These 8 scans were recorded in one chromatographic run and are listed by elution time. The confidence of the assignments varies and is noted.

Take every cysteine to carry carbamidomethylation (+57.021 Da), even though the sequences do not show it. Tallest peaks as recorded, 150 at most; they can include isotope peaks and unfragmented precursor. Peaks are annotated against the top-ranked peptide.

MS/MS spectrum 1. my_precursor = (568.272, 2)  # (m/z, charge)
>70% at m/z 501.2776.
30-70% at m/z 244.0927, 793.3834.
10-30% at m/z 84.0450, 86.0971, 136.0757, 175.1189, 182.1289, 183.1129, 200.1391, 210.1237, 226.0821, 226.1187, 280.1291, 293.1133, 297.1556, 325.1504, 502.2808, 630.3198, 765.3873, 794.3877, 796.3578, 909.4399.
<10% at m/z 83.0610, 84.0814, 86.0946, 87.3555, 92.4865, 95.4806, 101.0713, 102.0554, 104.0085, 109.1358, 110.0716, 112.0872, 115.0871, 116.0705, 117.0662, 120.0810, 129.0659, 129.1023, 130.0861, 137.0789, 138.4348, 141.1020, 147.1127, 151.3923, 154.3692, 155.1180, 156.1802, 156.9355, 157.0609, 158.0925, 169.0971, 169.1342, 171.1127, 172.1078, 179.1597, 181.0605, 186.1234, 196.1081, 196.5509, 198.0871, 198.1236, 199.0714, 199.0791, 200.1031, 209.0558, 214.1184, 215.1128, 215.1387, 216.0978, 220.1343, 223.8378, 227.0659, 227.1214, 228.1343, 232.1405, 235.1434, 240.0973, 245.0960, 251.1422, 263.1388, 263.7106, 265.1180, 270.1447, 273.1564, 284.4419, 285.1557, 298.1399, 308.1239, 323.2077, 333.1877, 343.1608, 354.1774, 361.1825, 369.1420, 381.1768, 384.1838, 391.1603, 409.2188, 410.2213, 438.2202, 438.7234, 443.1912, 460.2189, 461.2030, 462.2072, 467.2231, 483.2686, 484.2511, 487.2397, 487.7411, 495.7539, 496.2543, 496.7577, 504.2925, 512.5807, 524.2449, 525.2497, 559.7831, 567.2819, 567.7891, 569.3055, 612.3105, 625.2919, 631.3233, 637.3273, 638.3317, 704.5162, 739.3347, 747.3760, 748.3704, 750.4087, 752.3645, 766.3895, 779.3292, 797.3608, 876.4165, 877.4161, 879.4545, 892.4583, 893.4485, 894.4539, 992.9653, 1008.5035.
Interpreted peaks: 175.1189 = y1 | 232.1405 = y2 | 333.1877 = y3 | 501.2776 = y5 | 251.1422 = y5++ | 630.3198 = y6 | 793.3834 = y7 | 892.4583 = y8 | 244.0927 = b2 | 343.1608 = b3 | 158.0925 = y1-NH3 | 215.1128 = y2-NH3 | 483.2686 = y5-H2O | 484.2511 = y5-NH3 | 612.3105 = y6-H2O | 438.2202 = y8-NH3++ | 226.0821 = b2-H2O | 227.0659 = b2-NH3 | 325.1504 = b3-H2O | 102.0554 = a1 | 216.0978 = a2 | 141.1020 = internal PA-CO | 169.0971 = internal PA | 186.1234 = internal NV-CO | 214.1184 = internal NV | 235.1434 = internal VY-CO | 263.1388 = internal VY | 265.1180 = internal YE-CO | 270.1447 = internal PAT | 280.1291 = internal EPA-H2O | 293.1133 = internal YE | 298.1399 = internal EPA | 461.2030 = internal YEPA | 84.0450 = imm. E-H2O | 112.0872 = imm. R-NH3 | 136.0757 = imm. Y | 137.0789 = imm. Y M+1 | 245.0960 = b2 M+1 | 462.2072 = internal YEPA M+1 | 502.2808 = y5 M+1 | 631.3233 = y6 M+1 | 794.3877 = y7 M+1
Likeliest peptide: ENVYEPATGR
Reliability: 0.99
Modified residues: none; Share of listed intensity explained: 52%; Bond coverage: 7 of 9; Organism: Sparus aurata
Apparently also in the isolation window: QVIGNTYEGR, charge 2, m/z 568.79; its peaks: 228.1343 = b2 | 361.1825 = y3 | 524.2449 = y4 | 625.2919 = y5 | 739.3347 = y6 | 796.3578 = y7 | 909.4399 = y8 | 1008.5035 = y9

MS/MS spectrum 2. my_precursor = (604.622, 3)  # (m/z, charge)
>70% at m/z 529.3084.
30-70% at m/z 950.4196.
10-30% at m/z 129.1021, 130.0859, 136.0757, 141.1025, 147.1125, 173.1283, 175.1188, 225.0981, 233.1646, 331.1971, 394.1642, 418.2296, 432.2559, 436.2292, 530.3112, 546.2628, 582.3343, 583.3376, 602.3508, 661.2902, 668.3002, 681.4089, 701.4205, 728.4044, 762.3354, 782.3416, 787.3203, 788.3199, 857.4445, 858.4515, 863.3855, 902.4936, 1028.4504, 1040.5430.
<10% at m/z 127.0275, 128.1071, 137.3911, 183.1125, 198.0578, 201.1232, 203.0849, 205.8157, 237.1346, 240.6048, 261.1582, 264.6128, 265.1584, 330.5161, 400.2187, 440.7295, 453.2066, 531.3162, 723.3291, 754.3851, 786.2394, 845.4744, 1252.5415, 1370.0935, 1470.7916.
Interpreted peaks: 175.1188 = y1 | 432.2559 = y4 | 529.3084 = y5 | 265.1584 = y5++ | 728.4044 = y7 | 857.4445 = y8 | 787.3203 = b7 | 394.1642 = b7++ | 530.3112 = y5 M+1 | 531.3162 = y5 M+2 | 788.3199 = b7 M+1 | 858.4515 = y8 M+1
Likeliest peptide: MM[+15.9949]VGHTNPAEAQPGTVR
Reliability: 0.45
Could also be: M[+15.9949]MVGHTNPAEAQPGTVR (0.45)
Too few site-determining ions to place the modification firmly.
Organism: Sparus aurata

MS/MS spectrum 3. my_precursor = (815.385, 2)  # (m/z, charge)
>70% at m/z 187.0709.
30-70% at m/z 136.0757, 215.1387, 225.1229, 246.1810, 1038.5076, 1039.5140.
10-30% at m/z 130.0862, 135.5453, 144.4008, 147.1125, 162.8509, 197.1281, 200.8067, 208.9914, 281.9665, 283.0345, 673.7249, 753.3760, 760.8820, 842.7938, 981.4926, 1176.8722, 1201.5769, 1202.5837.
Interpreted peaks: 147.1125 = y1 | 246.1810 = y2 | 753.3760 = y6 | 981.4926 = y8 | 1038.5076 = y9 | 1201.5769 = y10 | 130.0862 = y1-NH3 | 225.1229 = b2-H2O | 215.1387 = a2 | 187.0709 = internal GE | 136.0757 = imm. Y | 1039.5140 = y9 M+1 | 1202.5837 = y10 M+1
Likeliest peptide: ELGEYGLDNYTEVK
Reliability: 0.90
Modified residues: none; Share of listed intensity explained: 70%; Bond coverage: 6 of 13; Organism: Sparus aurata

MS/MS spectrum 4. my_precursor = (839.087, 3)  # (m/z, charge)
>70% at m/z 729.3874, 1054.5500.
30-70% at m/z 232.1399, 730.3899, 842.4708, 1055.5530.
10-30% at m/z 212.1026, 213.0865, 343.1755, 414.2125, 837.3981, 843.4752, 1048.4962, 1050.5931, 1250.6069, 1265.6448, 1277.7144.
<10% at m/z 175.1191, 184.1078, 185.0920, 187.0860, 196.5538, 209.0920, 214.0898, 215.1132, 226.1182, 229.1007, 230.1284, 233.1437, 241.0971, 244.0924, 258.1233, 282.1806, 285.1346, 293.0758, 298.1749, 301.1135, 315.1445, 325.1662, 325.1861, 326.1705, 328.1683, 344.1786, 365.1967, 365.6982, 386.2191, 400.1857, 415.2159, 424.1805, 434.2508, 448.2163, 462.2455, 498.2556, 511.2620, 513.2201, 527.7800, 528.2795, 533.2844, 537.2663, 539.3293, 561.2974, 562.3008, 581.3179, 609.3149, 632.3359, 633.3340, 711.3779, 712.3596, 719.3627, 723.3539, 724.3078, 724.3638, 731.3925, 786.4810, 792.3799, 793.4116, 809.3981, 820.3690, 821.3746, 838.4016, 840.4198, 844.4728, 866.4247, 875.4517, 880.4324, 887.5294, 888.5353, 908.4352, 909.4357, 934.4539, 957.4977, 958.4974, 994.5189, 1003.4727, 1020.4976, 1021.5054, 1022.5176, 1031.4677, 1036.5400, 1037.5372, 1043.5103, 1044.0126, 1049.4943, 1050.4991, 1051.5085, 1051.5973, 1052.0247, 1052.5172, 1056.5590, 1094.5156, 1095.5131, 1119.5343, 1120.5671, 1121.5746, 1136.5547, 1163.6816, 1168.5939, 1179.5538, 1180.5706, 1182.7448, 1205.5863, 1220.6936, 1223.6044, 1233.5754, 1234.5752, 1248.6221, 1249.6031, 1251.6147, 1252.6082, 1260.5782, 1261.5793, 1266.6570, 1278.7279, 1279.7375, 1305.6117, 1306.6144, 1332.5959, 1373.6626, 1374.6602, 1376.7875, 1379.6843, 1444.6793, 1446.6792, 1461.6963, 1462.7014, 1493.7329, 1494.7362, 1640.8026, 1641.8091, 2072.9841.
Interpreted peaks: 175.1191 = y1 | 232.1399 = y2 | 448.2163 = y4 | 561.2974 = y5 | 632.3359 = y6 | 729.3874 = y7 | 365.1967 = y7++ | 842.4708 = y8 | 957.4977 = y9 | 1054.5500 = y10 | 527.7800 = y10++ | 1168.5939 = y11 | 1265.6448 = y12 | 1379.6843 = y13 | 1493.7329 = y14 | 1640.8026 = y15 | 343.1755 = b3 | 414.2125 = b4 | 511.2620 = b5 | 875.4517 = b8 | 1022.5176 = b9 | 1136.5547 = b10 | 1250.6069 = b11 | 1461.6963 = b13 | 837.3981 = b15++ | 215.1132 = y2-NH3 | 711.3779 = y7-H2O | 712.3596 = y7-NH3 | 1036.5400 = y10-H2O | 1248.6221 = y12-NH3 | 880.4324 = y16-H2O++ | 325.1662 = b3-H2O | 1119.5343 = b10-NH3 | 1233.5754 = b11-NH3 | 1444.6793 = b13-NH3 | 386.2191 = a4 | 994.5189 = a9 | 184.1078 = internal PN-CO | 185.0920 = internal PD-CO | 212.1026 = internal PN | 213.0865 = internal PD | 230.1284 = internal WA-CO | 258.1233 = internal WA | 282.1806 = internal IPA | 285.1346 = internal HF | 325.1861 = internal PNL | 326.1705 = internal PDI | 424.1805 = internal PNPD | 462.2455 = internal PNLH | 498.2556 = internal PALTD | 513.2201 = internal HFNN | 537.2663 = internal PNPDI | 609.3149 = internal PNLHF | 723.3539 = internal PNLHFN | 214.0898 = internal PD M+1 | 233.1437 = y2 M+1 | 344.1786 = b3 M+1 | 365.6982 = y7++ M+1 | 415.2159 = b4 M+1 | 528.2795 = y10++ M+1 | 562.3008 = y5 M+1 | 633.3340 = y6 M+1 | 724.3638 = internal PNLHFN M+1 | 730.3899 = y7 M+1 | 731.3925 = y7 M+2 | 843.4752 = y8 M+1 | 844.4728 = y8 M+2 | 958.4974 = y9 M+1 | 1037.5372 = y10-H2O M+1 | 1055.5530 = y10 M+1 | 1056.5590 = y10 M+2 | 1234.5752 = b11-NH3 M+1 | 1251.6147 = b11 M+1 | 1252.6082 = b11 M+2 | 1266.6570 = y12 M+1 | 1462.7014 = b13 M+1 | 1494.7362 = y14 M+1 | 1641.8091 = y15 M+1
Likeliest peptide: GVWAPNLHFNNPNPDIPALTDGR
Reliability: 0.99
Modified residues: none; Share of listed intensity explained: 73%; Bond coverage: 17 of 22; Organism: Sparus aurata

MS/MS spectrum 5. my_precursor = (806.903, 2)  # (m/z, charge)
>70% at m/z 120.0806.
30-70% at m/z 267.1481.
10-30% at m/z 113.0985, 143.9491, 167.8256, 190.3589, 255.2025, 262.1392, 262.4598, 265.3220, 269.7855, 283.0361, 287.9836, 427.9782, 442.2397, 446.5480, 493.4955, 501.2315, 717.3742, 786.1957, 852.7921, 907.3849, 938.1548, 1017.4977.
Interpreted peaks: 262.1392 = y2 | 717.3742 = y6 | 1017.4977 = y8 | 267.1481 = a2 | 120.0806 = imm. F
Likeliest peptide: FFTSINWQDVIDK
Reliability: 0.90
Modified residues: none; Share of listed intensity explained: 38%; Bond coverage: 3 of 12; Organism: Sparus aurata

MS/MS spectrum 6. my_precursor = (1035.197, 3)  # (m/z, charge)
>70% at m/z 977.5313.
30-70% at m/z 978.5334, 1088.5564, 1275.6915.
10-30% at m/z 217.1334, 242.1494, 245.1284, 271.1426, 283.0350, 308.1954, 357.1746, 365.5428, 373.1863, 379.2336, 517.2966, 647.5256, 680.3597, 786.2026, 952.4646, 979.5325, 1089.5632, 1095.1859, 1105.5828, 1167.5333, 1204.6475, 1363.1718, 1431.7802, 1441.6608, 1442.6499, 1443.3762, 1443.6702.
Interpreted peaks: 517.2966 = y4 | 680.3597 = y5 | 977.5313 = y8 | 1105.5828 = y9 | 1204.6475 = y10 | 1275.6915 = y11 | 1431.7802 = y13 | 242.1494 = b2 | 1088.5564 = y9-NH3 | 952.4646 = b8-NH3 | 217.1334 = internal PF-CO | 245.1284 = internal PF | 357.1746 = internal QDI | 373.1863 = internal PFQ | 978.5334 = y8 M+1 | 979.5325 = y8 M+2 | 1089.5632 = y9-NH3 M+1
Likeliest peptide: LQQDILEETEPFQTGVAVQPLSYQLEK
Reliability: 0.90
Modified residues: none; Share of listed intensity explained: 66%; Bond coverage: 8 of 26

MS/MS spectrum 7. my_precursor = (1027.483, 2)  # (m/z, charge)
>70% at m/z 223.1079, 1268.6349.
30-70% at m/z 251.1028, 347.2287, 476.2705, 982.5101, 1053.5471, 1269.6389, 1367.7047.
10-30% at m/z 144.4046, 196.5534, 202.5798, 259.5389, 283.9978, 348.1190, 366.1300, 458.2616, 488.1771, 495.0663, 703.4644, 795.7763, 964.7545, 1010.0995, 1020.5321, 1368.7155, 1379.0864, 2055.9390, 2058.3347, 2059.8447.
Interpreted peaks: 347.2287 = y3 | 476.2705 = y4 | 982.5101 = y8 | 1053.5471 = y9 | 1268.6349 = y11 | 1367.7047 = y12 | 251.1028 = b2 | 458.2616 = y4-H2O | 223.1079 = a2 | 348.1190 = internal YDS-H2O | 366.1300 = internal YDS | 1269.6389 = y11 M+1 | 1368.7155 = y12 M+1
Likeliest peptide: SYYDSAVNTATEYIESIK
Reliability: 0.90
Modified residues: none; Share of listed intensity explained: 64%; Bond coverage: 7 of 17; Organism: Sparus aurata

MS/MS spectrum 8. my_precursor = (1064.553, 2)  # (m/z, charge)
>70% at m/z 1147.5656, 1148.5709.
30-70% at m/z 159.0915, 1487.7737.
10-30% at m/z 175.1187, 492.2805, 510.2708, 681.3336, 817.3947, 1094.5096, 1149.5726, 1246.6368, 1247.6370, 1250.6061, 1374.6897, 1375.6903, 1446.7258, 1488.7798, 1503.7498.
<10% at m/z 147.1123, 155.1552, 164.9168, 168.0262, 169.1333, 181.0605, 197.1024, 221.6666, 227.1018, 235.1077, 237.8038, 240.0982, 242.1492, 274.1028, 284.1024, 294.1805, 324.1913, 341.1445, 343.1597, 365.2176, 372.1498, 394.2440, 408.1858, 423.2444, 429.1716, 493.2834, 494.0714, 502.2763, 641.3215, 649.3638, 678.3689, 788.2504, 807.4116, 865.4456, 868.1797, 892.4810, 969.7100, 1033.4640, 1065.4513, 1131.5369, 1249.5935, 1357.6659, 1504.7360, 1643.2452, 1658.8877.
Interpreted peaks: 175.1187 = y1 | 678.3689 = y5 | 807.4116 = y6 | 1147.5656 = y9 | 1246.6368 = y10 | 1374.6897 = y11 | 1487.7737 = y12 | 343.1597 = b3 | 641.3215 = b6 | 1357.6659 = y11-NH3 | 865.4456 = b8-NH3 | 242.1492 = internal LQ | 372.1498 = internal DQQ | 429.1716 = internal DQQG | 159.0915 = imm. W | 1148.5709 = y9 M+1 | 1149.5726 = y9 M+2 | 1247.6370 = y10 M+1 | 1375.6903 = y11 M+1 | 1488.7798 = y12 M+1
Likeliest peptide: VDQQGILQVPGWEWAVFR
Reliability: 0.90
Modified residues: none; Share of listed intensity explained: 58%; Bond coverage: 8 of 17

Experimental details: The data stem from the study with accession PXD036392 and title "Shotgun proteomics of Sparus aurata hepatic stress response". The sample was sourced from Sparus aurata. Enzyme used for proteolysis: trypsin. These spectra were measured on Q Exactive.